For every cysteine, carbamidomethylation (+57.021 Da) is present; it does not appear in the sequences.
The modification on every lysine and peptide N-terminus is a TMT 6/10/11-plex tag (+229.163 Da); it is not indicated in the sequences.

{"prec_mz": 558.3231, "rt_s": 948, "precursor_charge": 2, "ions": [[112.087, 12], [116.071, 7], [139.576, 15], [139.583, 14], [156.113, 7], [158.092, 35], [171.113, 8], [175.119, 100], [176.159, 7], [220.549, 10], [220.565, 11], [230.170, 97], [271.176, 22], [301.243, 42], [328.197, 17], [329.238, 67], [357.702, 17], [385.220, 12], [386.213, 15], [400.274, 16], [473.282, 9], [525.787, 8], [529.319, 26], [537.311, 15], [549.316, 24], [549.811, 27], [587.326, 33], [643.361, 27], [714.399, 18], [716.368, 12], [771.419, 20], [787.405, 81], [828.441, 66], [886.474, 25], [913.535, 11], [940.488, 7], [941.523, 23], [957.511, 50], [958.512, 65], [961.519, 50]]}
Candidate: VAENAGGLR - high
Error: +1.7 ppm; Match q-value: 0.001; Protein: FAD-binding protein (DQK91_10490, A0A6P1ZFW2); Location: 145-153; Residues the ladder does not order: none
Peak identities:
* 112.09 = imm. R-NH3
* 158.09 = y1-NH3
* 171.11 = int GL
* 175.12 = y1
* 230.17 = cleaved tag
* 271.18 = y2-NH3
* 301.24 = a1
* 328.20 = y3-NH3
* 329.24 = b1
* 385.22 = y4-NH3
* 400.27 = b2
* 473.28 = y5
* 529.32 = b3
* 549.32 = precursor-H2O++
* 549.81 = precursor-NH3++
* 587.33 = y6
* 643.36 = b4
* 714.40 = b5
* 716.37 = y7
* 771.42 = b6
* 787.41 = y8
* 828.44 = b7
* 913.54 = a8
* 941.52 = b8

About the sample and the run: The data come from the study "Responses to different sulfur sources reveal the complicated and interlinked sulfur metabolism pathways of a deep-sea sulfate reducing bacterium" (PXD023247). Sample from Oceanidesulfovibrio marinus. Sample conditions: run type: fraction series; strain: CS1; material: cells. Digest: trypsin. Peptides were fragmented with HCD and the spectra were recorded on Q Exactive Plus.